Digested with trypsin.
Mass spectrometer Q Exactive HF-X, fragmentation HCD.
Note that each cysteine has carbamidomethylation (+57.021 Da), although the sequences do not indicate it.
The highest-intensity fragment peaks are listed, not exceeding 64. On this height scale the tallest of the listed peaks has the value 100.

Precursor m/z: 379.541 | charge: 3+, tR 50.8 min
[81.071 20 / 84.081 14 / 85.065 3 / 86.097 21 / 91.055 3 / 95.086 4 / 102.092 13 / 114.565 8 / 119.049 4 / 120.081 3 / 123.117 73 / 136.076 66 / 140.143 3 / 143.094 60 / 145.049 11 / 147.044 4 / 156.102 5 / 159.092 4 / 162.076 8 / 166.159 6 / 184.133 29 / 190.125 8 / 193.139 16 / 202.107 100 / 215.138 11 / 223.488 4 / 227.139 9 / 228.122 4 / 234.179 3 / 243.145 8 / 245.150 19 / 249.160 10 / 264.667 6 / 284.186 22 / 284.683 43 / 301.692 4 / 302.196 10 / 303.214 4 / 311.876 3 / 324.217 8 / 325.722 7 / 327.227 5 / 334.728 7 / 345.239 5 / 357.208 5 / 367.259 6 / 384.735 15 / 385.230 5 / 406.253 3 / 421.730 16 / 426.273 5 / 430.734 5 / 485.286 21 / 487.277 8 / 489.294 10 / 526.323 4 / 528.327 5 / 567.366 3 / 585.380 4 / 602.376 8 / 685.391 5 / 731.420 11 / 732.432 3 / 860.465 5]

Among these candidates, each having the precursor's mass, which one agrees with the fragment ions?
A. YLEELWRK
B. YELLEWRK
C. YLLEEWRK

A, namely YLEELWRK. For the b and y ions, the match counts are 9 for A, 5 for B and 6 for C.

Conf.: 99%
Explained peaks: y_2 = 303.214 | y_3 = 489.294 | y_3++ = 245.150 | y_4 = 602.376 | y_4++ = 301.692 | y_5 = 731.420 | y_6 = 860.465 | y_6++ = 430.734 | y_7++ = 487.277 | y_5-H2O++ = 357.208 | y_6-H2O++ = 421.730 | a_2 = 249.160 | immonium K-NH3 = 84.081 | immonium L/I = 86.097 | immonium Y = 136.076 | immonium W = 159.092